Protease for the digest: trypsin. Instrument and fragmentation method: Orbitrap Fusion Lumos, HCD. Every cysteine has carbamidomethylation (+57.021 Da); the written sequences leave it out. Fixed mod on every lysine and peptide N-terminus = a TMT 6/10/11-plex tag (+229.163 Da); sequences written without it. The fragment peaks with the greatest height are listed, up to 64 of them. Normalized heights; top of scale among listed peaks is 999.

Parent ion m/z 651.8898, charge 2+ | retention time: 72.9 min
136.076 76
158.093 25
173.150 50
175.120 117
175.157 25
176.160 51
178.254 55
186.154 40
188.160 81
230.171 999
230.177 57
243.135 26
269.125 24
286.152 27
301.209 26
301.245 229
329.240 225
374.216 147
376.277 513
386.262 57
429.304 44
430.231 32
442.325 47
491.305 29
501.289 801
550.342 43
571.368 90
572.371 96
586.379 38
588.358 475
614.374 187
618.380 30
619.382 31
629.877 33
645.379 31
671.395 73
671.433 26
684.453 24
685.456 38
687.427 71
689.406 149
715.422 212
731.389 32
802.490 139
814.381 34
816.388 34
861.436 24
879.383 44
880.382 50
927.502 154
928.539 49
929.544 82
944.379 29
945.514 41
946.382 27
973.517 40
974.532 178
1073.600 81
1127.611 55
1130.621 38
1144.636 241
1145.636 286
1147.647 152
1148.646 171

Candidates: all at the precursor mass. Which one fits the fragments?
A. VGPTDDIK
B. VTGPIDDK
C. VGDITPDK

Candidate C, VGDITPDK.

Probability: 99%
Peak labels: {"230.171": "tag ion", "301.245": "a1", "329.240": "b1", "376.277": "y1", "386.262": "b2", "491.305": "y2", "501.289": "b3", "586.379": "a4", "588.358": "y3", "614.374": "b4", "671.395": "y4-H2O", "687.427": "a5", "689.406": "y4", "715.422": "b5", "802.490": "y5", "927.502": "b7", "974.532": "y7"}